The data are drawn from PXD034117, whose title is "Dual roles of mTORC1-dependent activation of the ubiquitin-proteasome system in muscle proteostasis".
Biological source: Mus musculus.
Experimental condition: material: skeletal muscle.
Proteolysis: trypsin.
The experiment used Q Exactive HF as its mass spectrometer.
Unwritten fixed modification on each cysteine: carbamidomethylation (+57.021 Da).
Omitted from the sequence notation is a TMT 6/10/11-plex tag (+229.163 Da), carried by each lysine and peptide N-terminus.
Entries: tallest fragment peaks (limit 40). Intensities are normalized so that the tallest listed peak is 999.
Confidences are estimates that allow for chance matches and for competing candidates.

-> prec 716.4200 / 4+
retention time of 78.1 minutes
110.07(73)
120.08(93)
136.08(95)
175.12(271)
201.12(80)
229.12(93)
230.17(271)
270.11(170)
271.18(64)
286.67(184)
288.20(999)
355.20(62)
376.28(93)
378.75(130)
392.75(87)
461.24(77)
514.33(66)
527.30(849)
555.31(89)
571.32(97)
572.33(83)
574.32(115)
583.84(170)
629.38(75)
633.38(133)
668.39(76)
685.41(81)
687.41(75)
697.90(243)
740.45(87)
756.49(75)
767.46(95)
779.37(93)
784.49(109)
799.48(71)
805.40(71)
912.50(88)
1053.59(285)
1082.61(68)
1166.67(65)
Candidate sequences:
- ARDIVPGDIVEVAVGDKVPADIR (50%)
- ARDIVPGDIVEVAVGDKVPADLR (50%)
The I/L forms fit the peaks equally well.
Precursor neutral mass: 2861.651 Da
Peak annotations (first sequence):
110.07(73) [n/a]
120.08(93) [n/a]
136.08(95) [n/a]
175.12(271) [y1]
201.12(80) [int. DI-CO]
229.12(93) [int. DI]
230.17(271) [whole tag]
270.11(170) [int. PGD]
271.18(64) [y2-NH3]
286.67(184) [b3²⁺]
288.20(999) [y2]
355.20(62) [n/a]
376.28(93) [n/a]
378.75(130) [n/a]
392.75(87) [b5²⁺]
461.24(77) [n/a]
514.33(66) [y7²⁺]
527.30(849) [b8²⁺]
555.31(89) [b3-NH3]
571.32(97) [y5]
572.33(83) [b3]
574.32(115) [n/a]
583.84(170) [b9²⁺]
629.38(75) [int. VGDK]
633.38(133) [b10²⁺]
668.39(76) [b4-NH3]
685.41(81) [b4]
687.41(75) [n/a]
697.90(243) [b11²⁺]
740.45(87) [n/a]
756.49(75) [a5]
767.46(95) [b5-NH3]
779.37(93) [n/a]
784.49(109) [b5]
799.48(71) [n/a]
805.40(71) [n/a]
912.50(88) [n/a]
1053.59(285) [b8]
1082.61(68) [n/a]
1166.67(65) [b9]